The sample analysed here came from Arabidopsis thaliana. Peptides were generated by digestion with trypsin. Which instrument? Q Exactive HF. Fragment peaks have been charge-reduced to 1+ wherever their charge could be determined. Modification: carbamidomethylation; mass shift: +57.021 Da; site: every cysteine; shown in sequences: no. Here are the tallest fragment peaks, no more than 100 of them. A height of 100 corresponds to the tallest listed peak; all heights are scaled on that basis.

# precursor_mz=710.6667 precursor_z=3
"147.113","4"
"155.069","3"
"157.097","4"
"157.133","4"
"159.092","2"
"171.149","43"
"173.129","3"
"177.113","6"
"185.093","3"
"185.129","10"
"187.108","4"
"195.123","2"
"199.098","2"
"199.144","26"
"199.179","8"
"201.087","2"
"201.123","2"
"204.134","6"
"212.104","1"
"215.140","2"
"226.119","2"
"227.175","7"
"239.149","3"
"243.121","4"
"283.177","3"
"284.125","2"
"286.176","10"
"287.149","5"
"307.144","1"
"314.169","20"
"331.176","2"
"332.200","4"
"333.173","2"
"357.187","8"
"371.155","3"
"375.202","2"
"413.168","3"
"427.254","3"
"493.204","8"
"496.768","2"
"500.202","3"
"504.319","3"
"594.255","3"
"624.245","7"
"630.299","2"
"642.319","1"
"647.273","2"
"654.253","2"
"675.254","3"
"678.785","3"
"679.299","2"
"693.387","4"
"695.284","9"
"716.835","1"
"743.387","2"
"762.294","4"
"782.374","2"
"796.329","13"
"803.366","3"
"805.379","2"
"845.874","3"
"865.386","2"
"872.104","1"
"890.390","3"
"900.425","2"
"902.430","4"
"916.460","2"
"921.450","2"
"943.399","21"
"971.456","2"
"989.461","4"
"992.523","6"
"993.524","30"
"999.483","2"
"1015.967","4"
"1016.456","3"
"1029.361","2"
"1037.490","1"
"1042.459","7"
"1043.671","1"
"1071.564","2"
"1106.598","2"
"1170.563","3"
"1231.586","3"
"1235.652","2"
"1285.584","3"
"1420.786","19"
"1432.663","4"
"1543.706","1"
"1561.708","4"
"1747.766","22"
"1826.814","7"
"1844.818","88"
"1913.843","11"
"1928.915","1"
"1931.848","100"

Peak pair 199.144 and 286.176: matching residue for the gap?
Gap: 87.032 | Match: serine (S) | Residue mass: 87.032

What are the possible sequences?
VVSPGEEFDKVFTAMCEGK
ID confidence: 99%

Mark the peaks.
1931.848 y17; 1844.818 y16; 171.149 a2; 199.144 b2; 1747.766 y15; 943.399 y8; 796.329 y7; 1913.843 y17-18; 286.176 b3; 695.284 y6; 493.204 y4; 624.245 y5; 1826.814 y16-18; 1042.459 y9; 204.134 y2; 1015.967 y18^2; 1561.708 y13; 157.097 SP-28 internal; 147.113 y1; 1432.663 y12; 187.108 y2-17; 1285.584 y11; 1170.563 y10; 185.093 SP internal; 413.168 PGEE internal; 371.155 SPGE internal; 845.874 y14^2; 284.125 PGE internal; 865.386 y15-18^2; 333.173 y3; 1543.706 y13-18; 716.835 y12^2